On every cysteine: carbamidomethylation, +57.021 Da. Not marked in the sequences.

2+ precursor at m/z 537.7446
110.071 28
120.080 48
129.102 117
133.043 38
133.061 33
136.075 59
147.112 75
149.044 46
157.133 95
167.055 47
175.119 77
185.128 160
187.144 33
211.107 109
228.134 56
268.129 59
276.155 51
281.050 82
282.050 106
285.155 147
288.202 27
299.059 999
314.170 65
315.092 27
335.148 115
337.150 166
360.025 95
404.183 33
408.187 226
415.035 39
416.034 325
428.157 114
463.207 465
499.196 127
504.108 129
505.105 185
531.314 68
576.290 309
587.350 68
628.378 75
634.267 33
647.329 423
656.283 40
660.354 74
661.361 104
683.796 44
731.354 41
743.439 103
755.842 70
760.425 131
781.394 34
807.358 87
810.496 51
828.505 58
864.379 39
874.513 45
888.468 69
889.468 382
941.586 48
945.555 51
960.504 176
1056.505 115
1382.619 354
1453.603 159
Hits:
- IN(-nh3)GCAIQCR: leaning, 70%
Measured neutral mass: 1073.475 Da
Interpreted peaks:
y1	175.119
y2	335.148
y3	463.207
y4	576.290
y5	647.329
y6	807.358
y6^2	404.183
y7	864.379
b2	211.107
b3	268.129
b4	428.157
b5	499.196
immonium C(cam)	133.043

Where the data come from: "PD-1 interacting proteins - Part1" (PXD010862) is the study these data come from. Taxon: Mus musculus. Sample conditions: material: CD4+ effector T cells; extract: Strep-Tactin affinity purification of PD-1 complexes. Digest: trypsin. MS instrument: Orbitrap Fusion Lumos. Fragments with a clear isotope pattern were recalculated as singly charged ions.